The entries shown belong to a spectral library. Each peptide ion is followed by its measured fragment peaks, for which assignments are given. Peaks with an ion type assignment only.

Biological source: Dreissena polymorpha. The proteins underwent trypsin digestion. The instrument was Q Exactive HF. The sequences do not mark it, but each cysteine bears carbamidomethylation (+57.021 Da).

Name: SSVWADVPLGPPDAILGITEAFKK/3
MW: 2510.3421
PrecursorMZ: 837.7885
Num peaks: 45
183.149 429 int(PL-CO)
187.107 101 int(SV)
211.144 196 int(PL)
256.129 487 b3-H2O
268.165 284 int(PLG)
274.139 122 b3
275.207 187 y2
284.123 102 int(PDA)
310.140 120 int(PPD)
367.160 95 int(GPPD)
373.149 562 int(WAD)
381.175 88 int(PPDA)
383.193 125 int(ADVP)
422.276 163 y3
444.221 163 int(SVWA)
447.254 141 y8^2
460.219 243 b4
472.221 186 int(VWAD)
493.314 150 y4
494.259 98 int(PPDAI)
503.259 94 a5
513.248 97 b5-H2O
531.254 134 b5
577.297 162 int(PLGPPD)
622.352 92 y5
628.272 87 b6-H2O
646.273 140 b6
723.403 305 y6
745.351 98 b7
750.428 999 y14^2
778.937 408 y15^2
835.477 153 y16^2
884.008 902 y17^2
893.509 675 y8
1006.594 579 y9
1012.491 86 b10
1026.552 158 y20^2
1119.681 256 y10
1190.716 269 y11
1305.733 155 y12
1402.788 583 y13
1499.843 377 y14
1556.869 463 y15
1669.932 95 y16
1766.998 99 y17
Reliability: confident, 99%